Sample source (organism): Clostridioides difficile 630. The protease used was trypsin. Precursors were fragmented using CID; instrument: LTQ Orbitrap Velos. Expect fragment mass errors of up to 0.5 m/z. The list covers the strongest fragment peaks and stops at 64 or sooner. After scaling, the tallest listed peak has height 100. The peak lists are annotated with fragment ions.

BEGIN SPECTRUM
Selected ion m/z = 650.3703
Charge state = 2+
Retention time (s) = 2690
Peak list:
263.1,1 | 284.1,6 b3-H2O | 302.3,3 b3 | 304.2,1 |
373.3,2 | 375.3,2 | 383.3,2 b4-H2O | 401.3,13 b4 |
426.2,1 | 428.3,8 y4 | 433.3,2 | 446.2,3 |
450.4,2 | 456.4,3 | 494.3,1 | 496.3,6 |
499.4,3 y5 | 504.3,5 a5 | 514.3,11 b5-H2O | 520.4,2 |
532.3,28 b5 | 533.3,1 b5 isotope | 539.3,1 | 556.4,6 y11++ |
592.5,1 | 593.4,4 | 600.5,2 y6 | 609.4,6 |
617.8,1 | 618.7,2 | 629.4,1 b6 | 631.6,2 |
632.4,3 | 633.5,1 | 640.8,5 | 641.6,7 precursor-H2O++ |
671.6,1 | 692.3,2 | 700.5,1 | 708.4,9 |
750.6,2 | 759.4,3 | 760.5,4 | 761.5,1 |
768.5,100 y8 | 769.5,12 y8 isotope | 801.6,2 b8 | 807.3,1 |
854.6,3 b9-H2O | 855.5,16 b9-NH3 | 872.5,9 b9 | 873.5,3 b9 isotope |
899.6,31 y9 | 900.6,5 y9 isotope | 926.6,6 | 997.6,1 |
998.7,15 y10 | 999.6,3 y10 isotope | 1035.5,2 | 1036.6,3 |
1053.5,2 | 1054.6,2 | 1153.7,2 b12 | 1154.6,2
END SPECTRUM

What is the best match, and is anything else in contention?
STIVMPATAPLAK
Conf.: 99%
Could also be: none

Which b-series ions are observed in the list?
b3, b4, b5, b6, b8, b9 and b12.

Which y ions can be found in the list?
y4, y5, y6, y8, y9, y10 and y11.